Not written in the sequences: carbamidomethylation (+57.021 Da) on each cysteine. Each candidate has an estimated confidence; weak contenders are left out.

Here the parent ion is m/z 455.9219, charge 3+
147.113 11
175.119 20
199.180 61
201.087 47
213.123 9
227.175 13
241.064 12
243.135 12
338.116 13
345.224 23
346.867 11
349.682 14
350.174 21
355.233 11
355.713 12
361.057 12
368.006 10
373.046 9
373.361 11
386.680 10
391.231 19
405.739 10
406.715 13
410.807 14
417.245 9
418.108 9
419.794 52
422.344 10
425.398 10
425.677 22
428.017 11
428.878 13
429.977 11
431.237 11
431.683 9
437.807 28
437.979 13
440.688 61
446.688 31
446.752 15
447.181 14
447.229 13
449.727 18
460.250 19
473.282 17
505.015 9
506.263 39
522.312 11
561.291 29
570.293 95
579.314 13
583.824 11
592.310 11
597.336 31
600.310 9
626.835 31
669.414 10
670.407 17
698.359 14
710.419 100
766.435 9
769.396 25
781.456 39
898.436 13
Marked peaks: {"175.119": "y1 +R", "345.224": "y3 +GL", "460.250": "y4 +N(+0.98)", "698.359": "y6 +HT", "349.682": "y6++", "769.396": "y7 +A", "898.436": "y8 +E", "506.263": "y9++ +L", "570.293": "y11++ +GA", "626.835": "y12++ +I", "227.175": "b2 +LI", "355.233": "b4 +GA", "199.180": "a2"}
Candidate peptides:
  LIGALEAHTN(+0.98)GLR 99%
Calculated monoisotopic mass: 1364.7412 Da | Precursor mass error: +1.9 ppm | Matched intensity: 29% | From protein: FACT complex subunit (FACT140, A0A125YHC4) | Residues: 832-844 | Species: Toxoplasma gondii | Precursor neutral mass: 1364.744 Da | Residues the ladder does not order: G3-A4, H8-T9, G11-L12

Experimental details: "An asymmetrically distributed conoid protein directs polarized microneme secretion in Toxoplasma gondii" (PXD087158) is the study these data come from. This sample is of Toxoplasma gondii ME49 origin. Enzymatic digestion was performed using trypsin.